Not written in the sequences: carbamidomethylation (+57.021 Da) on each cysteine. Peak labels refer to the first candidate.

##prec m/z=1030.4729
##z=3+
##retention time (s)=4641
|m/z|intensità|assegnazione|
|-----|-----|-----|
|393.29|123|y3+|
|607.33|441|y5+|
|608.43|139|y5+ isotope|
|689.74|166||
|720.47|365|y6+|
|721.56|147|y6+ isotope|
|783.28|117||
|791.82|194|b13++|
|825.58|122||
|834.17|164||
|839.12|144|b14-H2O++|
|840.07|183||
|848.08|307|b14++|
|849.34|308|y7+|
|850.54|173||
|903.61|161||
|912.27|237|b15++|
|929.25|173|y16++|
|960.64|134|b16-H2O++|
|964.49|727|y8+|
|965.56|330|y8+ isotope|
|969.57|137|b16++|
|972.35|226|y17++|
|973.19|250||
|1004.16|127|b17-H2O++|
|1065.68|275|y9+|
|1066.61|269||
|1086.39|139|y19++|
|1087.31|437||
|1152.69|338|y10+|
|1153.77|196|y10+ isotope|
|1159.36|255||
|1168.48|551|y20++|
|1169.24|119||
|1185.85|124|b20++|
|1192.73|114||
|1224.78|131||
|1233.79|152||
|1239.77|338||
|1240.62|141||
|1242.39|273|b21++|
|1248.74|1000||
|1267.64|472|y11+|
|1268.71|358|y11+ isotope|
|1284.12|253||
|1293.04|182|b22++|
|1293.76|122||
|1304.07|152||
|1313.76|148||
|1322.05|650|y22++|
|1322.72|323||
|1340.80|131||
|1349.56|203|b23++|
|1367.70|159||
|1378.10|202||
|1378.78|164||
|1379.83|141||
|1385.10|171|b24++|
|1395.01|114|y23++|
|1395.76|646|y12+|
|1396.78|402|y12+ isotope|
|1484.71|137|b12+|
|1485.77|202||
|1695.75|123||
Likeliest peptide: GNEFFCYDLSHNPIQS[Formyl]STDEITLAFR (0.85)
Modifications: formylation on S16
Formula: C136H197N35O46S
Precursor error: +3.1 ppm

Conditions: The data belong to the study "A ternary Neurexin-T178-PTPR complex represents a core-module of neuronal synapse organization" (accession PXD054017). Organisms in this study: Mus musculus and Rattus norvegicus. Sample details: material: brain membrane fraction; treatment: affinity purification with anti-NRX1-3; method: Orbitrap Elite, CID top10. Proteins were proteolysed with trypsin. Precursor fragmentation: CID. Fragment masses are of low resolution, good to about 0.5 m/z.